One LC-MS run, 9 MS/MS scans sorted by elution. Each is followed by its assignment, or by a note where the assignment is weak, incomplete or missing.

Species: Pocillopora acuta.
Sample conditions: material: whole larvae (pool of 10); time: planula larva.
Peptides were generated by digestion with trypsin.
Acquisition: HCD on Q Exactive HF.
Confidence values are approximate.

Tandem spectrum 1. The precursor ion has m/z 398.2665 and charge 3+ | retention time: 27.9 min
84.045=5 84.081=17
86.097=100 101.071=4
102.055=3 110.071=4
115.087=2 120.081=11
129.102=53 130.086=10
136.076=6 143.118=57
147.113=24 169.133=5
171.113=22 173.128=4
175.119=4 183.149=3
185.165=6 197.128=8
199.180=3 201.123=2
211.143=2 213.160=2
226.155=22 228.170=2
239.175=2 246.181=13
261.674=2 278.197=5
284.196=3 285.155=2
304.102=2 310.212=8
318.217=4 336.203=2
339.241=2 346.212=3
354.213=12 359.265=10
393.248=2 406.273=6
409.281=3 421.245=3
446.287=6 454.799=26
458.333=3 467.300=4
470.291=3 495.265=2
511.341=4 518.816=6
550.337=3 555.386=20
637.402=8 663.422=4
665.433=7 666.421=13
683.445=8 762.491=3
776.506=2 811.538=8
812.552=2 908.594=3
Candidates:
1. GLLPKQPVIVK via the M+1 peak (prob. 0.99)
Fragment ions:
86.097	L/I immonium
143.118	a2
129.102	y1-H2O
454.799	y8++
147.113	y1
171.113	b2
226.155	int PK
555.386	y5
84.081	K-NH3 immonium
246.181	y2
666.421	y6-NH3
354.213	int PKQ
130.086	y1-NH3
359.265	y3
310.212	int PVI
683.445	y6
197.128	int PV
811.538	y7
637.402	b6
185.165	int VI-CO
406.273	y7++
446.287	y8-NH3++
278.197	y5++
169.133	int PV-CO
84.045	Q-NH3 immonium
663.422	int PKQPVI
467.300	int LPKQ
511.341	y9++
101.071	Q immonium
183.149	int LP-CO
284.196	b3
458.333	y4
409.281	int PVIV
550.337	int PKQPV
908.594	y8
213.160	int VI
211.143	int LP
339.241	int LPK
228.170	y2-H2O

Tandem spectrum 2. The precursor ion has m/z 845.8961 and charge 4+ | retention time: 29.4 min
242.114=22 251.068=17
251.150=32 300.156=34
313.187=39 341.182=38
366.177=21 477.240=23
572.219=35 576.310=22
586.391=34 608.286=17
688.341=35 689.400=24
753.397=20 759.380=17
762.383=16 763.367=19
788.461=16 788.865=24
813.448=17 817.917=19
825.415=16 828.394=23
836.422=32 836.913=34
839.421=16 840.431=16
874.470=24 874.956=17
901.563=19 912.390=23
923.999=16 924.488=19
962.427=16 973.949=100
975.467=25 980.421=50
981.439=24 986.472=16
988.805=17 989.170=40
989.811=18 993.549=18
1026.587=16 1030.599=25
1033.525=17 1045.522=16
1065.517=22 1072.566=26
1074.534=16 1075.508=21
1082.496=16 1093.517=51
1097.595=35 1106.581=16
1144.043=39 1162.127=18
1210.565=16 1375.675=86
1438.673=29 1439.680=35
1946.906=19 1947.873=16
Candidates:
1. TETKEGGYGGLPSGVPDTEEPGDEDFEPTIKK via the M+1 peak (prob. 0.60)
2. another sequence or form (prob. 0.40)
Fragment ions:
973.949	y17++
1375.675	y12
1093.517	b11
980.421	b10
1144.043	y21++
341.182	int PSGV
572.219	int PDTEE
688.341	y12++
586.391	y5
242.114	int PSG
1065.517	a11
1075.508	b11-H2O
1946.906	y17
1106.581	y9
962.427	b10-H2O

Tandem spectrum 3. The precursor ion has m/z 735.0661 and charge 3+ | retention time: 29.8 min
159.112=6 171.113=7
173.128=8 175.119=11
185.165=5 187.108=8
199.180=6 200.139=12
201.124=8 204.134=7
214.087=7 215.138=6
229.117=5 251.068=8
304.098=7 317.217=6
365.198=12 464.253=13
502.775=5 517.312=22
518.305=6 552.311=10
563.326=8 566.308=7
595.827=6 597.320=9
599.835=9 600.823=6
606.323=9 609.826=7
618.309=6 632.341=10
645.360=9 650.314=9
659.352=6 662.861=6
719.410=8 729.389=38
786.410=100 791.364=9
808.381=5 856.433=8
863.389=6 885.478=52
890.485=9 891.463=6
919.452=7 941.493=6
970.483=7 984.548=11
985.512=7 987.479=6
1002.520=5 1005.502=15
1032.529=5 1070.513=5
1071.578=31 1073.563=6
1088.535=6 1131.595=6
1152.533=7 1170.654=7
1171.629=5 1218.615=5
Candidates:
1. AKIDM[Oxidation]TDKLVSVVGPDSVVGR via the M+1 peak (prob. 0.99)
Fragment ions:
786.410	y8
885.478	y9
729.389	y7
1071.578	y11
517.312	y5
200.139	b2
365.198	y7++
984.548	y10
175.119	y1
632.341	y6
791.364	b7
201.124	int ID-CO
187.108	int VS
1170.654	y12
609.826	b11++
566.308	b10++
919.452	b8
891.463	a8
1131.595	b10
600.823	b11-H2O++
659.352	b12++
159.112	int VS-CO
1032.529	b9
229.117	int ID

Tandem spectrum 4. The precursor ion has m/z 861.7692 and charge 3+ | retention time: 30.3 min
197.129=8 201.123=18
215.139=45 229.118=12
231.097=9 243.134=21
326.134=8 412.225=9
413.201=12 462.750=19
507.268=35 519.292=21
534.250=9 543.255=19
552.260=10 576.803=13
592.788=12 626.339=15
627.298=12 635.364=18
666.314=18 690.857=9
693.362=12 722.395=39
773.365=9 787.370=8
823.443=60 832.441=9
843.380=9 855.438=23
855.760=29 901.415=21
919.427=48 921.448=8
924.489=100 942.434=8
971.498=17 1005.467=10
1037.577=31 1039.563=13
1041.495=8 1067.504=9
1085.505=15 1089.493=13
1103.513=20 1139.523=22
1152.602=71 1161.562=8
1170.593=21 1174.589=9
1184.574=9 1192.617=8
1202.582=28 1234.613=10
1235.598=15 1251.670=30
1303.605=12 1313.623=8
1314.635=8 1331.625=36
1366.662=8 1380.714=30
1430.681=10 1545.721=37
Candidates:
1. EIFDSRGNPSVEVDITTSKGQFR via the M+1 peak (prob. 0.99)
Fragment ions:
924.489	y8
1152.602	y10
823.443	y7
919.427	b8
215.139	a2
722.395	y6
1545.721	b14
1331.625	b12
507.268	y4
1037.577	y9
1380.714	y12
1251.670	y11
855.760	p-NH3+++
1202.582	b11
855.438	p-H2O+++
519.292	y9++
901.415	b8-H2O
1170.593	y21++
243.134	b2
1103.513	b10
543.255	b10-H2O++
462.750	y8++
201.123	int VE-CO
635.364	y5
666.314	b12++
1085.505	b10-H2O
626.339	y11++
576.803	y10++
592.788	b11-H2O++
627.298	int PSVEVD
413.201	int PSVE
229.118	int VE
1430.681	b13
552.260	b10++
412.225	y7++
832.441	y15++
1174.589	a11
1184.574	b11-H2O
690.857	y12++
773.365	b14++
787.370	b7-H2O
1314.635	b12-H2O isotope
1313.623	b12-H2O

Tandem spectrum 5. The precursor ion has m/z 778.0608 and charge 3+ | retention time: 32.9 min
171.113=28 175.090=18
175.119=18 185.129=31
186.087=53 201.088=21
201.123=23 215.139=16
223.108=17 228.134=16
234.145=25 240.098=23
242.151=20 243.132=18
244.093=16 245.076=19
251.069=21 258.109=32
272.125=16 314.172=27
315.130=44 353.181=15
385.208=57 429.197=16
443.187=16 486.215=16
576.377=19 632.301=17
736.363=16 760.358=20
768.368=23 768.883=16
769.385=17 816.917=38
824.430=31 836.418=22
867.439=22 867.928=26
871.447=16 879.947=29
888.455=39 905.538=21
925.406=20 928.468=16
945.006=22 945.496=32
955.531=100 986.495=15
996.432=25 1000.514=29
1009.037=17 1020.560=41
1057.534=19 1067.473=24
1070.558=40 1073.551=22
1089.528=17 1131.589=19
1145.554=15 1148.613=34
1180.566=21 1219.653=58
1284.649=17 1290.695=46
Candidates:
1. NAEQLQDELAAQDESITKLSK via the M+1 peak (prob. 0.99)
Fragment ions:
1219.653	y11
385.208	int ELAA
186.087	b2
1290.695	y12
315.130	b3
1020.560	y9
888.455	y16++
1148.613	y10
824.430	y15++
879.947	y16-NH3++
1000.514	y18-NH3++
314.172	int ELA
234.145	y2
945.006	y17++
1073.551	y19++
905.538	y8
576.377	y5
1131.589	y10-NH3
1009.037	y18++
429.197	int DELA
443.187	b4

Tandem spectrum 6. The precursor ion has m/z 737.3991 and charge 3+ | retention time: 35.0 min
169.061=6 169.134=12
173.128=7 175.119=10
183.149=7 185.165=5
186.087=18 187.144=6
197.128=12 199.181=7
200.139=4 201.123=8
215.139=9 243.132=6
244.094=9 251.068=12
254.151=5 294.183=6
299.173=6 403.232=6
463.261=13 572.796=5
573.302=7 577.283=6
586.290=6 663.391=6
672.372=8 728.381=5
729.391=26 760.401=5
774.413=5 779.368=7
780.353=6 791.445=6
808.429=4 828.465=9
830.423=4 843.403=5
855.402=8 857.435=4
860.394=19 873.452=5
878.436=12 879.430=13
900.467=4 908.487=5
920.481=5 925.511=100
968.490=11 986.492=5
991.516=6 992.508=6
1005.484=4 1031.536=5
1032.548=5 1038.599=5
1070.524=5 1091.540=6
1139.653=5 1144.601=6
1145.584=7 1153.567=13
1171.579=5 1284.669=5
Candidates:
1. GQICKDTGGPITIPVGPETLGR via the M+1 peak (prob. 0.90)
Fragment ions:
925.511	y9
729.391	y7
860.394	b9
186.087	b2
1153.567	b12-H2O
463.261	y9++
169.134	int PV-CO
197.128	int PV
175.119	y1
828.465	y8
215.139	int IT
672.372	y6
187.144	int IT-CO
169.061	b2-NH3
586.290	b12++
299.173	b3
577.283	b12-H2O++
1171.579	b12
908.487	y9-NH3
1038.599	y10
1070.524	b11
254.151	int PVG
1139.653	y11
1284.669	b13
760.401	b16-H2O++
873.452	b18-H2O++

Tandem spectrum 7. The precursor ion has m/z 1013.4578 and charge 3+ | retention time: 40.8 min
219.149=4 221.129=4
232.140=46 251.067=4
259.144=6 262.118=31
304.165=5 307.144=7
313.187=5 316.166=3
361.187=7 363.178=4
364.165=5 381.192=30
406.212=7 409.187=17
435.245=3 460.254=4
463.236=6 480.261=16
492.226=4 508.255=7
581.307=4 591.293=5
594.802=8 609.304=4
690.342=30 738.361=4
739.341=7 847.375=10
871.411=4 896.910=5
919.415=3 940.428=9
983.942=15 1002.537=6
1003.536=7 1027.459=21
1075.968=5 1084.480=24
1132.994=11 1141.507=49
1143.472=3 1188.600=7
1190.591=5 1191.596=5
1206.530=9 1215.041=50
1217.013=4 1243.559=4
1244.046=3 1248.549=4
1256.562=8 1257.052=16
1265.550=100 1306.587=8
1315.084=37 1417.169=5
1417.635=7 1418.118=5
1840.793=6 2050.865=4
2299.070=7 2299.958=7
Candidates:
1. GFGFVTFNNSSSVSEACDRLNDTELDGR via the M+1 peak (prob. 0.90)
Fragment ions:
1265.550	y23++
1215.041	y22++
1141.507	y21++
232.140	y2
1315.084	y24++
262.118	b3
690.342	y6
381.192	a4
1084.480	y20++
1027.459	y19++
409.187	b4
1257.052	y23-NH3++
480.261	a5
983.942	y18++
1132.994	y21-NH3++
847.375	y15++
1206.530	y22-NH3++
940.428	y17++
1306.587	y24-NH3++
594.802	y10++
1256.562	y23-H2O++
508.255	b5
1188.600	y10
739.341	y13++
591.293	b6-H2O
1075.968	y20-NH3++
304.165	int GFV
896.910	y16++
609.304	b6
460.254	y4
738.361	b7-H2O
581.307	a6
919.415	y8

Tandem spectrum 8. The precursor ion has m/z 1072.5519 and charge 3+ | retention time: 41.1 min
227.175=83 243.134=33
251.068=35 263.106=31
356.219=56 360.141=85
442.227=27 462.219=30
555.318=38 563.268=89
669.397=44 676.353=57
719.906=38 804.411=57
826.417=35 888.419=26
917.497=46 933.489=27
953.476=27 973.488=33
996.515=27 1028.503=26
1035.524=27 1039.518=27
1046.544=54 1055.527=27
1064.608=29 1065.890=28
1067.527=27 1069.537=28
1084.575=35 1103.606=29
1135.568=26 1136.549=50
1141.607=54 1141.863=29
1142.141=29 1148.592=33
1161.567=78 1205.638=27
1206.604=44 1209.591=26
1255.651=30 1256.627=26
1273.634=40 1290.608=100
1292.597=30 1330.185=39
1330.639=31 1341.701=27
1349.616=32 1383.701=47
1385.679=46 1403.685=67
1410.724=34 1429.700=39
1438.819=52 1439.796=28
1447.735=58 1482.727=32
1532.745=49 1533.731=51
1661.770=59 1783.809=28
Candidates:
1. LLEAQLEEKKQ[Deamidated]QIEELEDELQITEDAK via the M+2 peak (prob. 0.40)
2. LLEAQLEEKKQQ[Deamidated]IEELEDELQITEDAK via the M+2 peak (prob. 0.25)
3. LLEAQLEEKKQQIEELEDELQITEDAK via the M+3 peak (prob. 0.20)
The 1 Da shift has two readings: isotope or deamidation.
Fragment ions (top candidate):
1290.608	y11
563.268	y5
227.175	b2
1161.567	y10
1403.685	y12
1661.770	y14
676.353	y6
804.411	y7
356.219	b3
1046.544	y9
1532.745	y13
917.497	y8
1385.679	y12-H2O
1273.634	y21++
1330.185	y22++
1429.700	y24++
555.318	b5
243.134	int LE
462.219	y4
1065.890	p-H2O+++
1439.796	b12
953.476	y24+++
1205.638	b20++
442.227	int LEAQ
1135.568	y19-H2O++

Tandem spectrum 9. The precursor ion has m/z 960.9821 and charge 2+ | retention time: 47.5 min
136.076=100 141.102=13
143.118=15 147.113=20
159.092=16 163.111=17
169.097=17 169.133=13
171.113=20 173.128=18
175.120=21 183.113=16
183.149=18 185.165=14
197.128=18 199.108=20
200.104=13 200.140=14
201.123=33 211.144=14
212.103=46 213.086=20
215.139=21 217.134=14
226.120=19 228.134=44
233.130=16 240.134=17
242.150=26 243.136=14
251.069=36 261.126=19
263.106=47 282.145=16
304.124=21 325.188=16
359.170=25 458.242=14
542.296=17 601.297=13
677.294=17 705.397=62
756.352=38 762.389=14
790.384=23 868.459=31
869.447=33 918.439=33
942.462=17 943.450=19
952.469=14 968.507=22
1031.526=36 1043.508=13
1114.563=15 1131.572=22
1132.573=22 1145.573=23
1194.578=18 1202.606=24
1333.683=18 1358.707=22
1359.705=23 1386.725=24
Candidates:
1. LN[Deamidated]FWGVAYVLPDDANPK via the M+1 peak (prob. 0.55)
2. LNFWGVAYVLPDDANPK via the M+2 peak (prob. 0.35)
The 1 Da shift has two readings: isotope or deamidation.
Fragment ions (top candidate):
136.076	Y immonium
228.134	int GVA
756.352	y7
869.447	y8
201.123	a2
1202.606	y11
1359.705	y13 isotope
1132.573	y10 isotope
1358.707	y13
968.507	y9
1131.572	y10
147.113	y1
159.092	W immonium
1114.563	y10-NH3
952.469	b8